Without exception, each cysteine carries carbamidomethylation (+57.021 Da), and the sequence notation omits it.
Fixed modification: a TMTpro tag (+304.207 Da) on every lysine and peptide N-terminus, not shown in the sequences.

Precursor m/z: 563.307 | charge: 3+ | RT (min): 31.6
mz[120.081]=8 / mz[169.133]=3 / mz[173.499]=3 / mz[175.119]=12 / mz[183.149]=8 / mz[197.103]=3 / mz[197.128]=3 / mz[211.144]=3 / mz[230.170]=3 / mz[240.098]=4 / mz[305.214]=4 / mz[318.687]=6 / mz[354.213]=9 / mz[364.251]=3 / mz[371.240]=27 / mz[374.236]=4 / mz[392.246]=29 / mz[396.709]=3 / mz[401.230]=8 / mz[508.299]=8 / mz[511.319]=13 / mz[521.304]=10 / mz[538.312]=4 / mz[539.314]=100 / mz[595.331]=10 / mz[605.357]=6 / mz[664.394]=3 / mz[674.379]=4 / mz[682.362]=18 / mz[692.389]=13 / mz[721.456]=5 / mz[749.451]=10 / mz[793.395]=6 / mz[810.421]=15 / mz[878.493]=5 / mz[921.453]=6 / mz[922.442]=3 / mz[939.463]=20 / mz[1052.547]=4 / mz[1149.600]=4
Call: SFPIEQSSHPVR
P(correct): 0.99
Mods: only the fixed ones | Theoretical neutral mass: 1686.9014 Da | Matched intensity: 86% | Bonds covered: 10 of 11 | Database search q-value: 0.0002
Assignments: {"120.081": "immonium F", "169.133": "internal PV-CO", "175.119": "y1", "183.149": "internal PI-CO", "197.128": "internal PV", "211.144": "internal PI", "305.214": "tag ion", "354.213": "y3-NH3", "364.251": "a1", "371.240": "y3", "392.246": "b1", "396.709": "y7-H2O^2+", "508.299": "y4", "511.319": "a2", "521.304": "b2-H2O", "539.314": "b2", "595.331": "y5", "682.362": "y6", "721.456": "a4", "749.451": "b4", "793.395": "y7-NH3", "810.421": "y7", "878.493": "b5", "921.453": "y8-H2O", "922.442": "y8-NH3", "939.463": "y8", "1052.547": "y9", "1149.600": "y10"}

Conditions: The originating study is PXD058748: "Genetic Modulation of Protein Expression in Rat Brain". The sample is from Rattus norvegicus. Experimental condition: material: whole brain. The digesting enzyme was trypsin. The mass spectrometer used was Orbitrap Fusion, with HCD as the fragmentation method.